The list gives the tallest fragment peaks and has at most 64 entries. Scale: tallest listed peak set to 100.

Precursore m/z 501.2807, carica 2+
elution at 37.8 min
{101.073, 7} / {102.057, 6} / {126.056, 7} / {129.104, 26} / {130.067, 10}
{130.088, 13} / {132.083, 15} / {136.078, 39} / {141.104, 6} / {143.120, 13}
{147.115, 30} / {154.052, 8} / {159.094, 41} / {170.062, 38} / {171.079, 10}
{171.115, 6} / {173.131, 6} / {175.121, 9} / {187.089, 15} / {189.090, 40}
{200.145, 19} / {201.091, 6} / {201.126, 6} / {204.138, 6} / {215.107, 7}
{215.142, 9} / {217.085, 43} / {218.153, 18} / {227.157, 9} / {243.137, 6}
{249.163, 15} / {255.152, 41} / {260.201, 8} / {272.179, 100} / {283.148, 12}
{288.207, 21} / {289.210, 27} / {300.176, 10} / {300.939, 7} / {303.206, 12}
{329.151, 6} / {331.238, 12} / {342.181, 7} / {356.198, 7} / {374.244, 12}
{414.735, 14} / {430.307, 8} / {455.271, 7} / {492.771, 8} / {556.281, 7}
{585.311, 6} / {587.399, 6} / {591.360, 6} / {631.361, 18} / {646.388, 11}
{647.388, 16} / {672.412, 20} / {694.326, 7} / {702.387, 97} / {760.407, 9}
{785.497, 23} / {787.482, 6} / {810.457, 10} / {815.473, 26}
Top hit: WIAEQAGVK
Confidence: 99%
Other possibilities: none
Modifications: none
Formula: C46H72N12O13
Precursor mass error: +12.6 ppm
Intensity explained: 37%
Bond coverage: 5 of 8
Organism: Leuconostoc gelidum
Neutral mass: 1000.547 Da
Peak assignments:
  101.073 Q immonium
  102.057 E immonium
  129.104 y(1)-H2O
  130.088 y(1)-NH3
  147.115 y(1)
  159.094 W immonium
  272.179 a(2)
  300.176 b(2)
  303.206 y(3)
  329.151 int AEQ
  356.198 int QAGV
  374.244 y(4)
  492.771 parent-NH3++
  702.387 y(7)
  815.473 y(8)

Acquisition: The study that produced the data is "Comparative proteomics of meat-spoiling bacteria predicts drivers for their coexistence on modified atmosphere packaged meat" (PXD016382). Conditions of this sample: material: bacterial cells; medium: meat simulation medium; time: exponential growth phase. The protease used was trypsin. Recorded with HCD fragmentation (instrument: Q Exactive HF-X).